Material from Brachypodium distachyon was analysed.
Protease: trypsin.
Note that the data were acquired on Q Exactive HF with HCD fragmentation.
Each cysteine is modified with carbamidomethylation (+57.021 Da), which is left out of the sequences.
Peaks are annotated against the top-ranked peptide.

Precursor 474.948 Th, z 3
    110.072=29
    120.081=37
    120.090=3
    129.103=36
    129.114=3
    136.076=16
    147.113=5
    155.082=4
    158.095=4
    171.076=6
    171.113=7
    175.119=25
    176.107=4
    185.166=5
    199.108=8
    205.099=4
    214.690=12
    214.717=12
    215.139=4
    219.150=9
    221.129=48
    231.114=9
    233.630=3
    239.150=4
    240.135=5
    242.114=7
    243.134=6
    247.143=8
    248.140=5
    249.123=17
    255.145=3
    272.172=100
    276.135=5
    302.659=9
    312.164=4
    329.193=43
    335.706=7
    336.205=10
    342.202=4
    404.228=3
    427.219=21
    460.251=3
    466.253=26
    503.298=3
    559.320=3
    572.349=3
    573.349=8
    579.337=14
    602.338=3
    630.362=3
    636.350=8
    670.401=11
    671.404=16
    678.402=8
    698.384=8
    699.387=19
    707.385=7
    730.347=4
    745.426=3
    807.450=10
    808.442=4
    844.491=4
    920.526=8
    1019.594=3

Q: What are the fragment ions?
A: 175.12 [y1 +R], 329.19 [y3 +PG], 466.25 [y4 +H], 233.63 [y4^2], 579.34 [y5 +I], 678.40 [y6 +V], 807.45 [y7 +E], 920.53 [y8 +L], 1019.59 [y9 +V], 404.23 [b3 +KQF], 503.30 [b4 +V], 745.43 [b6 +LE], 844.49 [b7 +V], 158.10 [y1-NH3], 312.16 [y3-NH3], 239.15 [b2-H2O], 240.14 [b2-NH3], 120.08 [b2-H2O^2], 342.20 [internal-VLE], 110.07 [immonium H], 129.11 [immonium R]

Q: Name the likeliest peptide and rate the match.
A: KQFVLEVIHPGR
Conf.: very strong

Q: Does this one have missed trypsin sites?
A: 1 altogether: after K1.